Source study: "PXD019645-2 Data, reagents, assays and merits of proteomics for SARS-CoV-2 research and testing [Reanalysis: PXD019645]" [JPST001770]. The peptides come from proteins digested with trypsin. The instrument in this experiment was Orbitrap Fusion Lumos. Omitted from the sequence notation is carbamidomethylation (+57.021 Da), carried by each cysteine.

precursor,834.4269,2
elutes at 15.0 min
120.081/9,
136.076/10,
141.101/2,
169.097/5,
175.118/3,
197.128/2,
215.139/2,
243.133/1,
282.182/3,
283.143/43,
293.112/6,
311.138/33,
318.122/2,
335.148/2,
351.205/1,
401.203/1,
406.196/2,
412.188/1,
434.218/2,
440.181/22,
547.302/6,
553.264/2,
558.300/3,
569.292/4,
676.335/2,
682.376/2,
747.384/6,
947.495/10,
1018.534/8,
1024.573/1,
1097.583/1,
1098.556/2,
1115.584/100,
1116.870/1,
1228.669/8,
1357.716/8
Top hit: FYELPALSAEIVCR (0.99)
Formula: C76H118N18O22S
Calculated monoisotopic mass: 1666.8389 Da
Intensity explained: 98%
Peaks accounted for: [(175.12, "y1 +R"), (335.15, "y2 +C"), (434.22, "y3 +V"), (547.30, "y4 +I"), (676.34, "y5 +E"), (747.38, "y6 +A"), (947.50, "y8 +LS"), (1018.53, "y9 +A"), (1115.58, "y10 +P"), (558.30, "y10²⁺"), (1228.67, "y11 +L"), (1357.72, "y12 +E"), (311.14, "b2 +FY"), (440.18, "b3 +E"), (553.26, "b4 +L"), (318.12, "y2-NH3"), (1097.58, "y10-H2O"), (1098.56, "y10-NH3"), (283.14, "a2"), (412.19, "a3"), (141.10, "internal PA-CO"), (169.10, "internal PA"), (215.14, "internal EL-CO"), (243.13, "internal EL"), (282.18, "internal LPA"), (293.11, "internal YE"), (401.20, "internal LSAE"), (406.20, "internal YEL"), (569.29, "internal PALSAE"), (120.08, "imm(F)"), (136.08, "imm(Y)")]